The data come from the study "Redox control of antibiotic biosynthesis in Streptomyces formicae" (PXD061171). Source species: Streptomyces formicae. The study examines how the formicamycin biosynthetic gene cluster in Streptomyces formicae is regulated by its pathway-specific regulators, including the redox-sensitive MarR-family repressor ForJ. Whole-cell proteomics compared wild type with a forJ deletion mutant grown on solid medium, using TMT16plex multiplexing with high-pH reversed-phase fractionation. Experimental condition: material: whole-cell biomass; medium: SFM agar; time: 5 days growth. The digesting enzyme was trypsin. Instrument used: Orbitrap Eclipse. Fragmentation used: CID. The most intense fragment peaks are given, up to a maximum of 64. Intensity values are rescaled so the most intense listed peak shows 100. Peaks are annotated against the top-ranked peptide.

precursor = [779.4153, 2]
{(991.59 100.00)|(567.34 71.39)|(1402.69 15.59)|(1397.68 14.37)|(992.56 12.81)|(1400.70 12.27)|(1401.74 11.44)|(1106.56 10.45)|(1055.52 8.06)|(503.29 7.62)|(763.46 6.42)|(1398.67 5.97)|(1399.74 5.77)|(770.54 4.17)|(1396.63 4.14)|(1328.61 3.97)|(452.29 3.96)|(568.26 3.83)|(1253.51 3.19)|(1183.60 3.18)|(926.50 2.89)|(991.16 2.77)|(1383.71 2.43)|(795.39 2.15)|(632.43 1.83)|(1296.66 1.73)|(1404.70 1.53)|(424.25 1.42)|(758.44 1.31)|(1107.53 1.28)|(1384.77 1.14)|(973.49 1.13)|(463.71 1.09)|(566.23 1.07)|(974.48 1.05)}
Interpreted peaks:
1106.56  y_9
1055.52  b_6
503.29  y_4
763.46  b_4
452.29  b_1
1183.60  b_7
926.50  b_5
1383.71  b_9
795.39  y_6
1296.66  b_8
973.49  y_8-H2O
974.48  y_8-NH3
Suggested sequence: [TMTpro]-FDPVYEQISR (0.99)
Mods: a TMTpro tag on the N-terminus
Monoisotopic mass: 1556.8159 Da
Error: +0.1 ppm
Bond coverage: 7 of 9
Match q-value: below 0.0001
Source protein: Catalase-peroxidase (katG, A0A291Q0V3)
Position in protein: 387-396
Taxon: Streptomyces formicae
Residues whose order the peaks leave open: D2-V4